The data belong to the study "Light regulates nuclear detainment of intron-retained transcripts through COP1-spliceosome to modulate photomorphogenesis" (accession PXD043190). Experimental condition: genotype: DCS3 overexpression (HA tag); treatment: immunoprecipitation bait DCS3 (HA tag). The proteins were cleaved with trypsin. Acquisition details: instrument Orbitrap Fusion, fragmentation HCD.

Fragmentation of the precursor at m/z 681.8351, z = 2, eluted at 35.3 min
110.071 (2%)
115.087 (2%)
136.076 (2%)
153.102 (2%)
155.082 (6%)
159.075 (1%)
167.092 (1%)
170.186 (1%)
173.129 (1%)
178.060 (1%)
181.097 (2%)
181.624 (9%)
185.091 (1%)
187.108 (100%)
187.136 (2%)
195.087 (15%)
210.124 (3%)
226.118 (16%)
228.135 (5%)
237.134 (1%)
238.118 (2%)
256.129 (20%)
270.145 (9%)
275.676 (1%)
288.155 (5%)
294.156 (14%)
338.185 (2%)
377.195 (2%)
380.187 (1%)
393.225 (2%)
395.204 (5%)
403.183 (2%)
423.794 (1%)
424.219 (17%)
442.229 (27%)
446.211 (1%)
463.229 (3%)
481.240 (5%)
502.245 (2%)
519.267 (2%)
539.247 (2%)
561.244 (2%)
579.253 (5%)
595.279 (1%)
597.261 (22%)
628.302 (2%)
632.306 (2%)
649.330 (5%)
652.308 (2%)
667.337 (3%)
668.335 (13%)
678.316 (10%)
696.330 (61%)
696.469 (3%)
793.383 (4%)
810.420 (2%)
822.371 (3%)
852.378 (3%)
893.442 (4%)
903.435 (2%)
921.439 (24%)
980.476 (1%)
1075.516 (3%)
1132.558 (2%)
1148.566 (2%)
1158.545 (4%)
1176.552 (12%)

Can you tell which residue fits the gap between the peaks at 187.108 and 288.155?
Gap 101.047: threonine (T), residue mass 101.048.

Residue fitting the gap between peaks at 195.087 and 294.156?
A residue mass of 99.068, that of valine (V), matches the observed gap of 99.069.

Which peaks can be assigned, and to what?
187.11 y2; 288.16 y3; 442.23 y5; 667.34 y7; 195.09 b2; 294.16 b3; 395.20 b4; 597.26 b6; 696.33 b7; 793.38 b8; 921.44 b9; 1075.52 b11; 1176.55 b12; 270.15 y3-H2O; 424.22 y5-H2O; 649.33 y7-H2O; 377.20 b4-H2O; 579.25 b6-H2O; 678.32 b7-H2O; 903.44 b9-H2O; 1158.55 b12-H2O; 628.30 b13-H2O++; 167.09 a2; 668.34 a7; 893.44 a9; 1148.57 a12; 155.08 int PG; 159.08 int GT; 226.12 int PQ; 237.13 int HV; 238.12 int PGT-H2O; 256.13 int PGT; 403.18 int VTSD; 481.24 int PQPGT; 110.07 immonium H

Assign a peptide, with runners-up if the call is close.
- GHVTSDVPQPGTPA, probability 0.99

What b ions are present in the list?
b2, b3, b4, b6, b7, b8, b9, b11 and b12.

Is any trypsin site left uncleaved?
No site was missed.